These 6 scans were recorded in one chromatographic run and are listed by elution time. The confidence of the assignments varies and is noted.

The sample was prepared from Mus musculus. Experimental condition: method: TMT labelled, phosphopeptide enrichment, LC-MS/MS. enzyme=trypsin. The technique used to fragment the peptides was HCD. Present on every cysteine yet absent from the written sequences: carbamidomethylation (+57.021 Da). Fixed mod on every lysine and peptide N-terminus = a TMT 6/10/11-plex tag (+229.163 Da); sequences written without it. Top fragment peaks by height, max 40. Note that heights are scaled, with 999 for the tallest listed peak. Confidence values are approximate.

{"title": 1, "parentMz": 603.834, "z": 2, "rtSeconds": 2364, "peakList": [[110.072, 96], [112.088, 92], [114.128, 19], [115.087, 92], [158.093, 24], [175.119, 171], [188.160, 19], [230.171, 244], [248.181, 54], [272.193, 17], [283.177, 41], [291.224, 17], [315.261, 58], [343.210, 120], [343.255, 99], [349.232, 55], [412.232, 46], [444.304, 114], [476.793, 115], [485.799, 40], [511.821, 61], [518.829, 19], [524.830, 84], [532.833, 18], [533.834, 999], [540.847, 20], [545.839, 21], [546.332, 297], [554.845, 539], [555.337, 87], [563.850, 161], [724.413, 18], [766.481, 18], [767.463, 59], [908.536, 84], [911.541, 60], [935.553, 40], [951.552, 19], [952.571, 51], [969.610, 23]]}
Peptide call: LTPRS[Phospho]PAR
Conf.: 98%
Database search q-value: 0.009
Source protein: Liprin-alpha-2 (Ppfia2, Q8BSS9)
Peaks accounted for: 112.088 is immonium R-NH3; 158.093 is y1-NH3; 175.119 is y1; 230.171 is whole tag; 315.261 is a1; 343.210 is y3; 343.255 is b1; 349.232 is b4++; 412.232 is y4-H3PO4; 444.304 is b2; 554.845 is p-H3PO4++; 766.481 is b5-H3PO4

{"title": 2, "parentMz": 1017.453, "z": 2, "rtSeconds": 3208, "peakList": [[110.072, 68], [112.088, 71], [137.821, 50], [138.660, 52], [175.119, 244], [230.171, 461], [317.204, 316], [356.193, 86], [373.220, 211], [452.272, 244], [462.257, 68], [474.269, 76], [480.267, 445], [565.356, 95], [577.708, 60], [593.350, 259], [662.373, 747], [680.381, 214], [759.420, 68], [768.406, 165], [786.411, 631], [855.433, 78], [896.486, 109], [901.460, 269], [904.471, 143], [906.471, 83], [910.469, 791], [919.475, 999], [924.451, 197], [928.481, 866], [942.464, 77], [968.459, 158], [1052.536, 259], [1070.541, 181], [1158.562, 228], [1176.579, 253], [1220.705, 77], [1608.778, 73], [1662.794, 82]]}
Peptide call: SYIS[Phospho]PHSS[Phospho]PSQTPTR
Conf.: 90%
Could also be: SYIS[Phospho]PHSSPS[Phospho]QTPTR (5%)
Source protein: Autophagy related 2B (Atg2b, A0A1Y7VNP1)
Peaks accounted for for the leading candidate: 110.072 is immonium H; 112.088 is immonium R-NH3; 175.119 is y1; 230.171 is whole tag; 317.204 is b1; 356.193 is y3-NH3; 373.220 is y3; 452.272 is a2; 462.257 is b2-H2O; 474.269 is y4; 480.267 is b2; 565.356 is a3; 593.350 is b3; 662.373 is b4-H3PO4; 759.420 is b5-H3PO4; 768.406 is y7-H2O; 786.411 is y7; 855.433 is y8-H3PO4; 896.486 is b6-H3PO4; 942.464 is y9-H3PO4; 968.459 is p-H3PO4++; 1176.579 is y11-H3PO4

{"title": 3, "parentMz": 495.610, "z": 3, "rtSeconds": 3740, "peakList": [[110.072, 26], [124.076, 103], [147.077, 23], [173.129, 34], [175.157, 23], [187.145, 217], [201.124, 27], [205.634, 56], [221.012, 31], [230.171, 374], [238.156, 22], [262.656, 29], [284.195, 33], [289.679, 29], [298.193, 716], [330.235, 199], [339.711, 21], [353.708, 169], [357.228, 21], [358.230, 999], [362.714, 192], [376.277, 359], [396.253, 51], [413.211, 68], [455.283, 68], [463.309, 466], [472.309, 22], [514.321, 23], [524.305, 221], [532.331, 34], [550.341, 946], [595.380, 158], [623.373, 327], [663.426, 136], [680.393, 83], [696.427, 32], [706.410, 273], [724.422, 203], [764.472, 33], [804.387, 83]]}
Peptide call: QPS[Phospho]VTISSK
Conf.: 99%
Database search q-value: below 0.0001
Source protein: Neurofilament medium polypeptide (Nefm, P08553)
Peaks accounted for: 173.129 is VT-CO internal; 201.124 is VT internal; 230.171 is whole tag; 330.235 is a1; 358.230 is b1; 376.277 is y1; 455.283 is b2; 463.309 is y2; 524.305 is b3-H3PO4; 532.331 is y3-H2O; 550.341 is y3; 623.373 is b4-H3PO4; 663.426 is y4; 724.422 is b5-H3PO4; 764.472 is y5; 804.387 is b5-H2O

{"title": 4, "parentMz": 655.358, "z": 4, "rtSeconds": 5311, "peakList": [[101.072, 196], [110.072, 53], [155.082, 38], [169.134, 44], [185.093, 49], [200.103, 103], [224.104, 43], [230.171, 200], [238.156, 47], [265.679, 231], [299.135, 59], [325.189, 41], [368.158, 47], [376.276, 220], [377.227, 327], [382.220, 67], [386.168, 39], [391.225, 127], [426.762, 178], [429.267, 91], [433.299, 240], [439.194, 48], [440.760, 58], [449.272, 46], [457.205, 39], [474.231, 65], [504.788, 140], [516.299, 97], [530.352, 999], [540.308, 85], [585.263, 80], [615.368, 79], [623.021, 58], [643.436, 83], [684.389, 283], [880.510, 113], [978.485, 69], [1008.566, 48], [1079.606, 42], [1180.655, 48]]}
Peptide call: AQSVS[Phospho]PVQATPSGGSAQLLPGK
Conf.: 99%
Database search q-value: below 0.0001
Source protein: Protein capicua homolog (Cic, Q924A2)
Peaks accounted for: 101.072 is immonium Q; 155.082 is PG internal; 185.093 is PS internal; 200.103 is QA internal; 230.171 is whole tag; 265.679 is y3++; 299.135 is PSGG internal; 325.189 is PVQ internal; 376.276 is y1; 386.168 is PSGGS internal; 429.267 is b2; 433.299 is y2; 457.205 is PSGGSA internal; 516.299 is b3; 530.352 is y3; 615.368 is b4; 643.436 is y4; 684.389 is b5-H3PO4; 880.510 is b7-H3PO4; 978.485 is b7; 1008.566 is b8-H3PO4; 1079.606 is b9-H3PO4; 1180.655 is b10-H3PO4

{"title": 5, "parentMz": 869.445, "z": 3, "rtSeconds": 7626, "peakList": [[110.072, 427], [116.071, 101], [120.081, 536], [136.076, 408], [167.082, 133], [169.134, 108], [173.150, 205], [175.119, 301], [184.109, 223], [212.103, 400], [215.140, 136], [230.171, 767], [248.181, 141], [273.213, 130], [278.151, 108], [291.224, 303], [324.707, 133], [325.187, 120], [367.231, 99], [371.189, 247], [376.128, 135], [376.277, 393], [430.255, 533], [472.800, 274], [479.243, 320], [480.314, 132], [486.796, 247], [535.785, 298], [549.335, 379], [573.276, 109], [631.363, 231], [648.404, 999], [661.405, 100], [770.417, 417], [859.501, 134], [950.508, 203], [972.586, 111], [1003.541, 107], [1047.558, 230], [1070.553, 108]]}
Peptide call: HLS[Phospho]VPNIIIT[Phospho]PPTPTGM[Oxidation]GLSR
Conf.: 50%
Could also be: HLS[Phospho]VPNIIITPPT[Phospho]PTGM[Oxidation]GLSR (15%); HLS[Phospho]VPNIIITPPTPT[Phospho]GM[Oxidation]GLSR (10%); HLS[Phospho]VPNIIITPPTPTGM[Oxidation]GLS[Phospho]R (10%)
Peaks accounted for for the leading candidate: 110.072 is immonium H; 175.119 is y1; 184.109 is PN-CO internal; 212.103 is PN internal; 230.171 is whole tag; 324.707 is b4-H3PO4++; 325.187 is PNI internal; 367.231 is b1; 376.128 is T[Phospho]PP internal; 430.255 is b6-H3PO4++; 479.243 is b6++; 480.314 is b2; 486.796 is b7-H3PO4++; 535.785 is b7++; 549.335 is b3-H3PO4; 573.276 is PTGM[Oxidation]GL internal; 648.404 is b4-H3PO4; 770.417 is y8-CH4SO; 859.501 is b6-H3PO4; 972.586 is b7-H3PO4

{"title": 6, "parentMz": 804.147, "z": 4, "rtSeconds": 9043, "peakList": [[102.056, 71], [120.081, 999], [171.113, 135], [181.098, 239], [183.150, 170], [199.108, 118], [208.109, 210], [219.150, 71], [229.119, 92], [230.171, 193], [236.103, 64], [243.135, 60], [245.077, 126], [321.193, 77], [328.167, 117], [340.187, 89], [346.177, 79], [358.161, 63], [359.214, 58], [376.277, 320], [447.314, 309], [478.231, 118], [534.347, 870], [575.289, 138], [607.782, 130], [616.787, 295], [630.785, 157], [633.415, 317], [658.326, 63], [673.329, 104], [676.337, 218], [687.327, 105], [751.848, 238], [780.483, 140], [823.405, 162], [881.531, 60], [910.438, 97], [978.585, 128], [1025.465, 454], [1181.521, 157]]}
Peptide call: ESETFSDSS[Phospho]PIEIIDEFPTFVSAK
Conf.: 85%
Could also be: ESETFSDS[Phospho]SPIEIIDEFPTFVSAK (15%)
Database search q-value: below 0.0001
Source protein: Reticulon-4 (Rtn4, Q99P72)
Peaks accounted for for the leading candidate: 102.056 is immonium E; 120.081 is immonium F; 171.113 is PT-CO internal; 181.098 is PT-H2O internal; 199.108 is PT internal; 229.119 is ID internal; 230.171 is whole tag; 243.135 is IE internal; 245.077 is DE internal; 328.167 is FPT-H2O internal; 340.187 is PIE internal; 346.177 is FPT internal; 358.161 is IDE internal; 359.214 is b1; 376.277 is y1; 447.314 is y2; 534.347 is y3; 575.289 is b3; 633.415 is y4; 658.326 is b4-H2O; 676.337 is b4; 780.483 is y5; 823.405 is b5; 881.531 is y6; 910.438 is b6; 978.585 is y7; 1025.465 is b7; 1181.521 is b9-H3PO4